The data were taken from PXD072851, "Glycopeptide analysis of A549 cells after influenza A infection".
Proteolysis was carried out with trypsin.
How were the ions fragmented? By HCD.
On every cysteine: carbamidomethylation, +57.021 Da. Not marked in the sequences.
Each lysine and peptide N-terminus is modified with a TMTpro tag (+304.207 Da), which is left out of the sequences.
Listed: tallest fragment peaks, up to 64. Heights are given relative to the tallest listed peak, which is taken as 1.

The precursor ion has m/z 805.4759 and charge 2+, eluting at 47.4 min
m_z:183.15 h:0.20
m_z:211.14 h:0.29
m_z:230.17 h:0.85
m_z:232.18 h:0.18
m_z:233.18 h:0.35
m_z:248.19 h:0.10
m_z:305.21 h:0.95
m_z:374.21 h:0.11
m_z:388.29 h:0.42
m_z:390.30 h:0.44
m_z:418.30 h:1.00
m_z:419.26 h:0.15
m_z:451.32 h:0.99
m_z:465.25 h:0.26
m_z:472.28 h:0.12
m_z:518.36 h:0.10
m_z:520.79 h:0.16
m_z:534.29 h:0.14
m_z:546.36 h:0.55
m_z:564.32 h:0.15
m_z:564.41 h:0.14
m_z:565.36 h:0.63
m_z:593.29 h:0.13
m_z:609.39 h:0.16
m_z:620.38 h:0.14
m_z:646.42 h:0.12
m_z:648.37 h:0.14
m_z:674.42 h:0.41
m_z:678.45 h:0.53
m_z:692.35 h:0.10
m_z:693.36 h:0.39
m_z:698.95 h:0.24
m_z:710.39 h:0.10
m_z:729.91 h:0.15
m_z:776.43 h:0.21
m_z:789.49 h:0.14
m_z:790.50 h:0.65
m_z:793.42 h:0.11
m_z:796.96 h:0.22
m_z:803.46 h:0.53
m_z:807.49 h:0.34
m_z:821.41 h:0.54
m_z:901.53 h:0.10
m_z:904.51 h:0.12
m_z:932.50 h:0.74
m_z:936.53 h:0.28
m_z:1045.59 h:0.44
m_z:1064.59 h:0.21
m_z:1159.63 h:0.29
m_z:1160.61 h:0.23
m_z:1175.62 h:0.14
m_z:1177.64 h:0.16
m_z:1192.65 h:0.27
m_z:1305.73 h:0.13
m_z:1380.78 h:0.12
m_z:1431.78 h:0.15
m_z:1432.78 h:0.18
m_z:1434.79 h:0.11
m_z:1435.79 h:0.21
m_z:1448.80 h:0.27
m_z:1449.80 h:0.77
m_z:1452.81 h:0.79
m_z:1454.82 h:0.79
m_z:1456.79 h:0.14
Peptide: LQQEELNK
Conf.: almost certain, 99%
Modifications: only the fixed ones | Formula: C58[13C]14H122N14[15N]4O22 | Theoretical neutral mass: 1608.9332 Da | Intensity explained: 46% | Bond coverage: 7 of 7 | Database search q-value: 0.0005 | Protein: Protein CIP2A (CIP2A, Q8TCG1) | Organism: Homo sapiens
Marked peaks: 418.30 is b1, 451.32 is y1, 305.21 is intact tag, 932.50 is b5, 565.36 is y2, 546.36 is b2, 803.46 is b4, 678.45 is y3, 390.30 is a1, 1045.59 is b6, 674.42 is b3, 807.49 is y4, 1159.63 is b7, 936.53 is y5, 1192.65 is y7, 796.96 is prec-17^2+, 1064.59 is y6, 1175.62 is y7-17, 646.42 is a3, 904.51 is a5, 518.36 is a2